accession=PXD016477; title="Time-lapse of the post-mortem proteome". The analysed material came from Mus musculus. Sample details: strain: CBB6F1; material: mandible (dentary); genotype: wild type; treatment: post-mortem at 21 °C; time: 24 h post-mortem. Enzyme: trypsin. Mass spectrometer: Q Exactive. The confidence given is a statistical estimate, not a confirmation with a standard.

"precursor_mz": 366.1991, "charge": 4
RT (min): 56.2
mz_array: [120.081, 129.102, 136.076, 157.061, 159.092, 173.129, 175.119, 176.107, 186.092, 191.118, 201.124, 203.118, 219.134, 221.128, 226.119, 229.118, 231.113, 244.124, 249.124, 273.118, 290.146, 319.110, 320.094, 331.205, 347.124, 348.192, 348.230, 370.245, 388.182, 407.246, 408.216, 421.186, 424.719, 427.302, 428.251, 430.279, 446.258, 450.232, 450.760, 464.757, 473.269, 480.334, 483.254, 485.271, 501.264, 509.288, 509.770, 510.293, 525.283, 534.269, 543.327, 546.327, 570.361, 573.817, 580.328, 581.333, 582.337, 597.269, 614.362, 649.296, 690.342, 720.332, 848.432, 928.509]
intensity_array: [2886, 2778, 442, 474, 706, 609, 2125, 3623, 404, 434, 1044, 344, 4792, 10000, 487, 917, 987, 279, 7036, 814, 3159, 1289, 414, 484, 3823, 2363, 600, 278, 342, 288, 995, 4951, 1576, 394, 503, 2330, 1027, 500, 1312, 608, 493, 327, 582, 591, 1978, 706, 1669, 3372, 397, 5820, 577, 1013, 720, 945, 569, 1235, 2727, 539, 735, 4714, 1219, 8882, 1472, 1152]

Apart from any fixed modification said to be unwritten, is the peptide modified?
Negative.

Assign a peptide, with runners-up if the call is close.
LSDKGLKADLMDR
Match probability: 0.99
Alternative assignments: none found

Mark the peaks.
720.332 y6, 534.269 y4, 421.186 y3, 649.296 y5, 290.146 y2, 175.119 y1, 501.264 b5, 509.770 y9^2, 424.719 y7^2, 848.432 y7, 928.509 b9, 201.124 b2, 573.817 y10^2, 273.118 y2-NH3, 173.129 a2, 464.757 b9^2, 483.254 b5-H2O, 428.251 int. LKAD, 450.232 y12^3, 473.269 a5, 427.302 int. KGLK, 388.182 int. SDKG, 407.246 b8^2, 370.245 int. GLKA

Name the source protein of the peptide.
Heterogeneous nuclear ribonucleoprotein U (Hnrnpu, Q8VEK3), residues 25 to 37.

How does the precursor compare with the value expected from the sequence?
Compared with the calculated m/z (366.1987), the error amounts to +1.1 ppm.

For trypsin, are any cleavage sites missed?
Missed cleavage count: 2; located after K4 and K7.